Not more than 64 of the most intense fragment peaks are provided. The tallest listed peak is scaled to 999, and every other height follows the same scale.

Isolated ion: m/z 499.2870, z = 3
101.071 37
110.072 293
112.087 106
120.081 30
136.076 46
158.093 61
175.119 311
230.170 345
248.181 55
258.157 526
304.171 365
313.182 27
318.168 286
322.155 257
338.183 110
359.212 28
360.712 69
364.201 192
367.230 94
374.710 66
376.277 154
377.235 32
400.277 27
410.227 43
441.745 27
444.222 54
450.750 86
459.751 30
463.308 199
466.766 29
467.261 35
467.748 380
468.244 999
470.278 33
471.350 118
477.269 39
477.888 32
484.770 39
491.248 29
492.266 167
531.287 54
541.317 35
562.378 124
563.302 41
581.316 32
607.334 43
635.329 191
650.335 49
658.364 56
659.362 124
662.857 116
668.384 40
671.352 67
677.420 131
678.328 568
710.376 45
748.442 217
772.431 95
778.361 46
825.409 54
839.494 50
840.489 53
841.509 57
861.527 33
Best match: (+229.16)-HMHIADVSK(+229.16)
Match probability: 99%
Elemental formula: C60[13C]8H112N16[15N]2O17S
Calculated mass: 1494.8383 Da
Matched intensity: 31%
Cleavages seen: 7 of 8
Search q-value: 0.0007
Taxon: Rattus norvegicus
Observed mass: 1494.839 Da
Order not shown by the fragments: M2-H3
Marked peaks: immonium H = 110.072 | cleaved tag = 230.170 | b3 2+ = 318.168 | b1 = 367.230 | b4 2+ = 374.710 | y1 = 376.277 | b5 2+ = 410.227 | y2 = 463.308 | b6 2+ = 467.748 | a2 = 470.278 | y3 = 562.378 | a3 = 607.334 | b3 = 635.329 | y5 = 748.442 | y6 = 861.527

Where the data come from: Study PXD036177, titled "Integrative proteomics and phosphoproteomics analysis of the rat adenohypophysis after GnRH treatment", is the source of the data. The sample was prepared from Rattus norvegicus. The protease here was trypsin. Instrument: Q Exactive HF, HCD.